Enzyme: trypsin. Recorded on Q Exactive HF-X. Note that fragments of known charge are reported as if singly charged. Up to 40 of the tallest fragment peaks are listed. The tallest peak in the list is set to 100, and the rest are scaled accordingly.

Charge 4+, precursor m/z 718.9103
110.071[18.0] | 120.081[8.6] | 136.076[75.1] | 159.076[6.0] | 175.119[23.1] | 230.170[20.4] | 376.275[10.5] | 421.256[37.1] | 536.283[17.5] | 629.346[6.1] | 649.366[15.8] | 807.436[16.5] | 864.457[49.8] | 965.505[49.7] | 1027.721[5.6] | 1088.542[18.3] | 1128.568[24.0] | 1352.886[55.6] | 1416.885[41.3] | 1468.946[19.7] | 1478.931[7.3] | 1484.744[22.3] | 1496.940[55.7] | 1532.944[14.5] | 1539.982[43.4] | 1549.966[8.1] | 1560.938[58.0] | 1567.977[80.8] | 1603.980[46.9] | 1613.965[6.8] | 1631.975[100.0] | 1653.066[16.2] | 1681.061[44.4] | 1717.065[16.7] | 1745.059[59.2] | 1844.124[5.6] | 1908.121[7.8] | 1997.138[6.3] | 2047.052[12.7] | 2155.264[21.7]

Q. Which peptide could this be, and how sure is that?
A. [TMT6plex]-K[TMT6plex]M[Oxidation]K[TMT6plex]PLDGSALYTGSALDFVR
Confidence: 99%

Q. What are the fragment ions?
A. imm(F) (120.081), imm(Y) (136.076), SA internal (159.076), y1 (175.119), tag ion (230.170), y3 (421.256), y4 (536.283), y5 (649.366), y7 (807.436), y8 (864.457), y9 (965.505), b3-CH4SO (1027.721), y10 (1128.568), b6-CH4SO (1352.886), b6 (1416.885), b8-CH4SO (1496.940), a8 (1532.944), b8 (1560.938), b9-CH4SO (1567.977), a9 (1603.980), b9-H2O (1613.965), b9 (1631.975), b10-CH4SO (1681.061), a10 (1717.065), b10 (1745.059), b11-CH4SO (1844.124), b11 (1908.121)

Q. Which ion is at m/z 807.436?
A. The identity of the m/z 807.436 peak is y7: the last 7 residues (SALDFVR), charge 1+.

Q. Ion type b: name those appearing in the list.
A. b6, b8, b9, b10 and b11.

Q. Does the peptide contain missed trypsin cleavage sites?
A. The number of missed sites is 1: after K1.